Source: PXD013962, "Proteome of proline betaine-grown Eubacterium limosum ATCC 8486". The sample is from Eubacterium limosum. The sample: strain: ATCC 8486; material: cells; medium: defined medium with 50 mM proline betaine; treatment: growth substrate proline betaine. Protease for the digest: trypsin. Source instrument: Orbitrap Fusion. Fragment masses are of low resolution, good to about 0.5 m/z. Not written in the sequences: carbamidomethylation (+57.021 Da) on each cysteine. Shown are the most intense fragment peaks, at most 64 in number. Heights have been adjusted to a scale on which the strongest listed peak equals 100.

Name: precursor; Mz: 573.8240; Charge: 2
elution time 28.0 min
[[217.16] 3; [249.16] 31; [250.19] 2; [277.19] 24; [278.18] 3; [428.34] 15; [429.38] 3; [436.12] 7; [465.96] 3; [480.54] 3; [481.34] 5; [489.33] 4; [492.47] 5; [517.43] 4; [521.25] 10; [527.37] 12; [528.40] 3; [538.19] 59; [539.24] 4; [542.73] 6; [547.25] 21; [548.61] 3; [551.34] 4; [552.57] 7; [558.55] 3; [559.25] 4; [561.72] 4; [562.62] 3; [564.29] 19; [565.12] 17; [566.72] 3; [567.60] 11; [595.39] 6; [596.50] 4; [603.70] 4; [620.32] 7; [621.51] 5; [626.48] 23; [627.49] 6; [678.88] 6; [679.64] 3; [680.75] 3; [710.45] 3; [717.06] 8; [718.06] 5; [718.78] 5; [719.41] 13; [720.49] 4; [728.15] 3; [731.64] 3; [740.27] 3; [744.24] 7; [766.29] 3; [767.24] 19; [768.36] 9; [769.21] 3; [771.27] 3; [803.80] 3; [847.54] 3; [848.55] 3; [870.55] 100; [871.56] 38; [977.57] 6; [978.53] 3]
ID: YLN(deam)EVVPALK
Probability correct: 95%
Mods: deamidation on N3
Mass error: +0.2 ppm
Explained intensity: 47%
Bonds covered: 4 of 9
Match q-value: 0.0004
Source protein: Large ribosomal subunit protein uL5 (rplE, A0AAC9QTC4)
Observed mass: 1145.633 Da
Stretches of unproven order: Y1-L2, N3-E4, P7-K10
Fragment matches: y8 at 870.55, y8 M+1 at 871.56, a2 at 249.16, b2 at 277.19, y6 at 626.48, y4 at 428.34, b6 at 719.41, y5 at 527.37, b4 at 521.25, b5 at 620.32, y6 M+1 at 627.49, b6 M+1 at 720.49, y5 M+1 at 528.40, y4 M+1 at 429.38